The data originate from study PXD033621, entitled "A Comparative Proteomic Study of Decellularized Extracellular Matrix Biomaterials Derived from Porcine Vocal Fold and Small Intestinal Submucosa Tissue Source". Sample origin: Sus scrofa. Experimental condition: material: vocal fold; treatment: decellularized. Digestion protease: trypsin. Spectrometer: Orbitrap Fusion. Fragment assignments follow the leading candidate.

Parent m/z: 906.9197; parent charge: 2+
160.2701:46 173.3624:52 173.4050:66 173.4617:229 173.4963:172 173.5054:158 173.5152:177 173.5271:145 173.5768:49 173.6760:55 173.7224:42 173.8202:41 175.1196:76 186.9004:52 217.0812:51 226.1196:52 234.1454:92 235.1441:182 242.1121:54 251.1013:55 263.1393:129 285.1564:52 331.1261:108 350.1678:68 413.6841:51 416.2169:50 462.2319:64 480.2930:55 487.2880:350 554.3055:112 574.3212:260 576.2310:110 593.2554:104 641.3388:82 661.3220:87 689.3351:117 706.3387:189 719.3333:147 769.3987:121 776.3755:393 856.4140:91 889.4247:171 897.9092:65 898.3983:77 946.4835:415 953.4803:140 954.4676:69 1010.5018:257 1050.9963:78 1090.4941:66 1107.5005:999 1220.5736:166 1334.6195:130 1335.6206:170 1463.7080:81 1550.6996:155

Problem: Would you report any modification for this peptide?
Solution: Yes, list carboxymethylation on C7.

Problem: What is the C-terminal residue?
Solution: The residue is lysine (K).

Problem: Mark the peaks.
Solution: 1107.50 -> y11, 946.48 -> y10, 776.38 -> y8, 487.29 -> y5, 574.32 -> y6, 706.34 -> b6, 235.14 -> a2, 1335.62 -> y13 iso1, 1220.57 -> y12, 1550.70 -> y15, 1334.62 -> y13, 263.14 -> b2, 689.34 -> y7, 576.23 -> b5-17, 331.13 -> internal SEN, 593.26 -> b5, 234.15 -> y2, 898.40 -> prec-17^2, 350.17 -> b3, 897.91 -> prec-18^2, 251.10 -> internal YS, 242.11 -> internal SPG, 217.08 -> internal SE

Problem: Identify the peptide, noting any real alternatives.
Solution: VYSENIC[Carboxymethyl]GLSDSPGVSK
Probability correct: 99%

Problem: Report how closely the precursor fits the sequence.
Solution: The theoretical value, m/z 906.9196, yields a relative error of +0.1 ppm.

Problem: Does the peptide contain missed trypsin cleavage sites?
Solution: Zero missed sites.

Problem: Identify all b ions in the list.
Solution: b2, b3, b5 and b6.

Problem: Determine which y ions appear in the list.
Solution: y2, y5, y6, y7, y8, y10, y11, y12, y13 and y15.